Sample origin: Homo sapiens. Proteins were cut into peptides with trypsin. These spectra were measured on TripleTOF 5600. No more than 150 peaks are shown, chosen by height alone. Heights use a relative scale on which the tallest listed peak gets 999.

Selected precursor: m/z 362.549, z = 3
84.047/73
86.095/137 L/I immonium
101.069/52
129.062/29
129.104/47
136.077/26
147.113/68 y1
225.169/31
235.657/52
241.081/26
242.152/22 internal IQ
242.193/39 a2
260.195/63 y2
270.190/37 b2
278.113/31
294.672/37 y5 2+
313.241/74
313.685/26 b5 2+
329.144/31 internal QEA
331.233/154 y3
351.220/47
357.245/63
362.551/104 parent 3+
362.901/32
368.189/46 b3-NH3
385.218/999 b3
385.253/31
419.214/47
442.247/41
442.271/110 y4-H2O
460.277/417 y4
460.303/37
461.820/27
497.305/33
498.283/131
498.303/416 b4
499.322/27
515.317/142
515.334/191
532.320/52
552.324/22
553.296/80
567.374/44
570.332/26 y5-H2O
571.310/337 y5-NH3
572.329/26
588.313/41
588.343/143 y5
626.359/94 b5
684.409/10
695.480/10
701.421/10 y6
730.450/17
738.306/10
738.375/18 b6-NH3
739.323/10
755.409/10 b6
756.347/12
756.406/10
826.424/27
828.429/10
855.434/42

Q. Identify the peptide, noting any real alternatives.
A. RLDIQEALK (99%)

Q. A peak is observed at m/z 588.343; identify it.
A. m/z 588.343 is y5: the last 5 residues (QEALK), charge 1+.

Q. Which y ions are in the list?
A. y1, y2, y3, y4, y5 and y6.

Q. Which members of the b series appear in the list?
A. b2, b3, b4, b5 and b6.